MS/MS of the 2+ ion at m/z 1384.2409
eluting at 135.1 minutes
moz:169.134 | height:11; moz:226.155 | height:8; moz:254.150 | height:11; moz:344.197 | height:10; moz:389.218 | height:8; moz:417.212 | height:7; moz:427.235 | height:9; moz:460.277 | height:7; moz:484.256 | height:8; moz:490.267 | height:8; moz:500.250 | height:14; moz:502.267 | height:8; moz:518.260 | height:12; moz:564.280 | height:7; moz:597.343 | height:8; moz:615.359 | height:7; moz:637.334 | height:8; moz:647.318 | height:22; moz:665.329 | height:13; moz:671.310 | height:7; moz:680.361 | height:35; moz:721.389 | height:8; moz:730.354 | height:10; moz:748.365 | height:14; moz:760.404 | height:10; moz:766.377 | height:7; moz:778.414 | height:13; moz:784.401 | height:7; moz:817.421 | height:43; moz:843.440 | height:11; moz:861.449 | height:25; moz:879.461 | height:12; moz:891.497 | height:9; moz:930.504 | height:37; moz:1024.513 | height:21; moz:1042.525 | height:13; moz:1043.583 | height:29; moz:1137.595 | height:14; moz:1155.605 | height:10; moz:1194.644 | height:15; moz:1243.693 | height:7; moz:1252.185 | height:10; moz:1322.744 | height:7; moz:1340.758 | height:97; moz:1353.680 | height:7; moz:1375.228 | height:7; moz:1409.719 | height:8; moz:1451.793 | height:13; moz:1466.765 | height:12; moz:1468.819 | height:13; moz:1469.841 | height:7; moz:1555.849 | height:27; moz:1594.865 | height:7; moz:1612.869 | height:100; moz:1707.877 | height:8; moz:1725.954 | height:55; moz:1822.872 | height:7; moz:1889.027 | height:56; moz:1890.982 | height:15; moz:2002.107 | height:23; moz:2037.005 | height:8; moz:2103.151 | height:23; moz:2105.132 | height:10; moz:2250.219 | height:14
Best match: TYGPVFTLYLGSQPTVILHGYEAIK, probability 0.99
PTMs: none
Formula: C132H199N29O36
Monoisotopic mass: 2766.4633 Da
Bonds covered: 15 of 24
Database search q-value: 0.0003
Stretches of unproven order: T1-Y2, G3-V5, P14-V16, G20-Y21, E22-K25
Peaks accounted for:
internal GPV	254.150
internal PVF	344.197
internal YGPV	417.212
y(4)	460.277
a(5)	490.267
b(5)-H2O	500.250
b(5)	518.260
a(6)	637.334
b(6)-H2O	647.318
b(6)	665.329
y(6)	680.361
internal PVFTLY	721.389
b(7)-H2O	748.365
b(7)	766.377
y(7)	817.421
b(8)-H2O	861.449
b(8)	879.461
y(8)	930.504
b(9)-H2O	1024.513
b(9)	1042.525
y(9)	1043.583
b(10)-H2O	1137.595
b(10)	1155.605
y(23)++	1252.185
y(12)-H2O	1322.744
y(12)	1340.758
parent-H2O++	1375.228
b(13)-H2O	1409.719
y(13)-NH3	1451.793
y(13)	1468.819
y(14)	1555.849
y(15)-H2O	1594.865
y(15)	1612.869
b(16)-NH3	1707.877
y(16)	1725.954
y(17)	1889.027
y(18)	2002.107
y(19)	2103.151
y(20)	2250.219

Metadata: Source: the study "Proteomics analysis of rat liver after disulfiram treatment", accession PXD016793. Sample from Rattus norvegicus. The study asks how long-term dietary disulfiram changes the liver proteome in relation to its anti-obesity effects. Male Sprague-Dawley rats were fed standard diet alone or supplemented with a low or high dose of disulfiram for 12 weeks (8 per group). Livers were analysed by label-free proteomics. Recorded for this sample: strain: Sprague-Dawley; material: liver; treatment: none (standard diet alone); dose: 0 mg/kg body weight; medium: standard diet; time: 12 weeks. Protease for the digest: trypsin. Fragmentation: HCD; instrument: Q Exactive.